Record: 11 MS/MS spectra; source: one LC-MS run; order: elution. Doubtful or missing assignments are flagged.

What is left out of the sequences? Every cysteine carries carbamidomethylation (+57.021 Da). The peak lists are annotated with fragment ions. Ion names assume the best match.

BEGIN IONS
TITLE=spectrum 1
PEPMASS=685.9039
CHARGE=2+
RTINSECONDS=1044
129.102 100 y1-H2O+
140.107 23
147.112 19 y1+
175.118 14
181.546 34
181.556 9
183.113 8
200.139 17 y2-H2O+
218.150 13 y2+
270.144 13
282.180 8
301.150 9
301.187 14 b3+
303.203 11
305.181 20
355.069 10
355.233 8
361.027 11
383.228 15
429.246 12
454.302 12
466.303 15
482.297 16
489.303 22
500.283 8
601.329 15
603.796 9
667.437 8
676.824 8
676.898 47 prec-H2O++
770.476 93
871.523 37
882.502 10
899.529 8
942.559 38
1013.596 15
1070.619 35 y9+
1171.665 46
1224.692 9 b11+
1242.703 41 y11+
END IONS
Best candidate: KTAEIIAK[Propionyl]QNAK [unlikely, 35%]

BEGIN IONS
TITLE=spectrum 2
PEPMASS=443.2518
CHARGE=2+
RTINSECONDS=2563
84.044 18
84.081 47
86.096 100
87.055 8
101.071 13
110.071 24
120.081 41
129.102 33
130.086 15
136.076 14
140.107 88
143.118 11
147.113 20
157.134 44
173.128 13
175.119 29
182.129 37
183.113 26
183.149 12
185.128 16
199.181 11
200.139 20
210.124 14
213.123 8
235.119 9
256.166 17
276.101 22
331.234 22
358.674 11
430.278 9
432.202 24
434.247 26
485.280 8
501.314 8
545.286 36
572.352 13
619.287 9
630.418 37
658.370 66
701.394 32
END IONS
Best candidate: unidentified

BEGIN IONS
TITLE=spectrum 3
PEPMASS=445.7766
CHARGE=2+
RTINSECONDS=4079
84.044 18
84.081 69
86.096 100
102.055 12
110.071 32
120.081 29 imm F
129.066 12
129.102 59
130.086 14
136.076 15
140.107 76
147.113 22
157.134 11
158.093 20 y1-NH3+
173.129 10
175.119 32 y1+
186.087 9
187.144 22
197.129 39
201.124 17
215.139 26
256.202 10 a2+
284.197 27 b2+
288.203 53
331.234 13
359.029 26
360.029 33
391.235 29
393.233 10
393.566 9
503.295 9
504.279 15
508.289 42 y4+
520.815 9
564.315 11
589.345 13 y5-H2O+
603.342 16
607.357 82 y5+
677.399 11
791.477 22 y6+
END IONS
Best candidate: VK[Propionyl]VFSVR [probable, 90%]

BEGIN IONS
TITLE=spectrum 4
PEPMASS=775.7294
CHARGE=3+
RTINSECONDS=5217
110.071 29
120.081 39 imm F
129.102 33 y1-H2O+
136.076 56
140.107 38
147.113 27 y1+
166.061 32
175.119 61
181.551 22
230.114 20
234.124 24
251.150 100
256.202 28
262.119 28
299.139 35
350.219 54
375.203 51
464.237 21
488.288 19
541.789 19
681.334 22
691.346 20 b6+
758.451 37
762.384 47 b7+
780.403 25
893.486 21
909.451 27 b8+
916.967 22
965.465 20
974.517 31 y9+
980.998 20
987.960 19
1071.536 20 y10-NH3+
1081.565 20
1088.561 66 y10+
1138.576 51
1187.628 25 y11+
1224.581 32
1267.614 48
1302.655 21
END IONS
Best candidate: KTCTTVAFTQVNSEDK[Propionyl]GALAK [unlikely, 35%]

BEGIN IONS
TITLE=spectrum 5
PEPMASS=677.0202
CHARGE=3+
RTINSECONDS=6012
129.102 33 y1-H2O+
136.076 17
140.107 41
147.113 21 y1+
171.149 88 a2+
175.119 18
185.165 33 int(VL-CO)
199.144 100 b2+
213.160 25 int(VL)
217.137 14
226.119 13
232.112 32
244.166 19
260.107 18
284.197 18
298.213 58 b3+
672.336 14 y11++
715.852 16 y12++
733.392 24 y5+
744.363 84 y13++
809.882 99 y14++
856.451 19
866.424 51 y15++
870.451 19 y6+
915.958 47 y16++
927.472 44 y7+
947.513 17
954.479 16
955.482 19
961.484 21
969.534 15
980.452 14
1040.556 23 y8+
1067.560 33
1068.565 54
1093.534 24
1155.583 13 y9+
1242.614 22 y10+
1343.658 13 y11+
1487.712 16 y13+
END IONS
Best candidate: VVVLMGSTSDLGHCEK[Propionyl]IK [probable, 85%]

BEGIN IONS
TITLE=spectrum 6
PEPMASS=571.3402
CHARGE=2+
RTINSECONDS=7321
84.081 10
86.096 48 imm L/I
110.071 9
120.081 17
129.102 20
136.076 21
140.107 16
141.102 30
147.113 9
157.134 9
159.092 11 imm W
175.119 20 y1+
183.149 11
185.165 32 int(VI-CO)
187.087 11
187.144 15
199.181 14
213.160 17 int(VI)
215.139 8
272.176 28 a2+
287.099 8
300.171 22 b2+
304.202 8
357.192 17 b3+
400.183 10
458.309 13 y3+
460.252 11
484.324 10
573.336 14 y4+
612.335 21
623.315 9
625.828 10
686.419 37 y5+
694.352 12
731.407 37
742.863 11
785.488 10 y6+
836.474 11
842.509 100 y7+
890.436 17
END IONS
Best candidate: LWGVIDVK[Propionyl]R [probable, 90%]

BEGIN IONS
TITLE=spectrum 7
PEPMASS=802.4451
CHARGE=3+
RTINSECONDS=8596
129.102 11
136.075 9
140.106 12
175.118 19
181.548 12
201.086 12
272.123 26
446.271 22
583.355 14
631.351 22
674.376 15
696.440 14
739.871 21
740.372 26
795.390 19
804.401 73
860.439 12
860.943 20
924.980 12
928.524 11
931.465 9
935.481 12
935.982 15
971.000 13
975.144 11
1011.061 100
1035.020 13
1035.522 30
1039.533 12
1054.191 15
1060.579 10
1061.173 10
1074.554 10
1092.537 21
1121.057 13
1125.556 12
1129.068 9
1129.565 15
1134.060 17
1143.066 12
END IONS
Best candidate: no reliable match

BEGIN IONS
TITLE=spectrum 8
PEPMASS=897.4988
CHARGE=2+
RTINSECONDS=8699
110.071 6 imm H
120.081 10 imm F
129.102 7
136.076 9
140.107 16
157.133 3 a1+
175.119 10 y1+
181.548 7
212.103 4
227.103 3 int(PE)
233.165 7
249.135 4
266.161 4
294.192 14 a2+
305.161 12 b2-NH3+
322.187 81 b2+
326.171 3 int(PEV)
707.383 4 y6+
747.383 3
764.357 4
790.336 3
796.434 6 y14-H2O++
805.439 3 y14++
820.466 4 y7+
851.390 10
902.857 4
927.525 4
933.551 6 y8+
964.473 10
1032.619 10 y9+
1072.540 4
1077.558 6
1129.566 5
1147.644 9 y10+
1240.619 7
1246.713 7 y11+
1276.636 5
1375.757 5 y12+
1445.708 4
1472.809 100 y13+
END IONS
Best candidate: K[Propionyl]HPEVDVLINFASLR [probable, 90%]

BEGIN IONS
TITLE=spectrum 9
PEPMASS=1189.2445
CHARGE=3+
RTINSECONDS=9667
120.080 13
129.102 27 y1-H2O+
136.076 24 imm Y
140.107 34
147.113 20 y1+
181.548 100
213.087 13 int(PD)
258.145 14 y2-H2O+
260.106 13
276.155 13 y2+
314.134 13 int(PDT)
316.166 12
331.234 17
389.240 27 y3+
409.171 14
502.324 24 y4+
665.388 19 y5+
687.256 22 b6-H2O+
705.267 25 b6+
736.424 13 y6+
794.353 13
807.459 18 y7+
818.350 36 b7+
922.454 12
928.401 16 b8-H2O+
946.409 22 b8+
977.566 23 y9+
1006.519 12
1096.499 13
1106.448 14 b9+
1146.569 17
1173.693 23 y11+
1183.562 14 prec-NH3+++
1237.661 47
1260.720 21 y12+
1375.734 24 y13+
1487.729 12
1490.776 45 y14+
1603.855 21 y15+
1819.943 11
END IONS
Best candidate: ESGYMHIQCTKPDTVGSALN[Deamidated]DSPVGLAAYILEK [confident, 98%]

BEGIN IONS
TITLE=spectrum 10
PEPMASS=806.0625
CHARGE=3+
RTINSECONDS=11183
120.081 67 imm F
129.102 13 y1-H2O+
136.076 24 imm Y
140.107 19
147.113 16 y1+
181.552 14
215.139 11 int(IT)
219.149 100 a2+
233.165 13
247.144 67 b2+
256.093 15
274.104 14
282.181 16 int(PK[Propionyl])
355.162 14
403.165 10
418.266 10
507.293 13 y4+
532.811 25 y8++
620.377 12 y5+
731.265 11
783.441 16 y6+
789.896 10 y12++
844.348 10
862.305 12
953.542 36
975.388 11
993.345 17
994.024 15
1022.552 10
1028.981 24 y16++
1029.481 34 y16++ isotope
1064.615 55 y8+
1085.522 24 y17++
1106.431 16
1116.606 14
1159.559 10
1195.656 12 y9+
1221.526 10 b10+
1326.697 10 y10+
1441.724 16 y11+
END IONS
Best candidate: VFITDDFHDMMPK[Propionyl]YLNFVK [probable, 85%]

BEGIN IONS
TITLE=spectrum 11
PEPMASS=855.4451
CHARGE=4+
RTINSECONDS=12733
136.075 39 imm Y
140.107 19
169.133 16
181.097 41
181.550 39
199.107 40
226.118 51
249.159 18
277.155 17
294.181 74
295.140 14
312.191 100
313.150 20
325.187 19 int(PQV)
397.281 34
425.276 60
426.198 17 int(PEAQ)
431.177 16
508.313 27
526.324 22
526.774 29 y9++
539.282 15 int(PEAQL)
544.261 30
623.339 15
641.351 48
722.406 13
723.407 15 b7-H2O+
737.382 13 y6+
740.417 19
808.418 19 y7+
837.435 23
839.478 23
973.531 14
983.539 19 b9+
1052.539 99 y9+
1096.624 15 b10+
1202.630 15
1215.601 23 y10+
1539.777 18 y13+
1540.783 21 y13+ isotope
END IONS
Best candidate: GVAEK[Propionyl]TVLELMNPEAQLPQVYPFAADLYQK [unlikely, 35%]

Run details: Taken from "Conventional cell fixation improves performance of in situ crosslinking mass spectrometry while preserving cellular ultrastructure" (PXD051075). Species listed for the study: Escherichia coli and Homo sapiens. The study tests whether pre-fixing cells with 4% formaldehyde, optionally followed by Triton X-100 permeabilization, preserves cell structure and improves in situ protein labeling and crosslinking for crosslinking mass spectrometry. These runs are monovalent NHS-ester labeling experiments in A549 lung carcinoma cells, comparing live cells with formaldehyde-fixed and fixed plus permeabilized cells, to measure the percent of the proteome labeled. Live, formaldehyde-fixed or fixed+permeabilized A549 cells labeled with 1 mM NHS ester for 30 min, Tris-quenched, formaldehyde reversed by boiling, SP3 cleanup, trypsin digest, C18 ZipTip; nanoLC C18 50 cm, Orbitrap Eclipse DDA stepped HCD. The sample: strain: A549; material: cells; treatment: no fixation; dose: 1 mM labeling reagent; time: 30 min labeling; medium: Ham's F-12K with 10% FBS. Digestion: trypsin. MS2 spectra: HCD, acquired on Orbitrap Eclipse.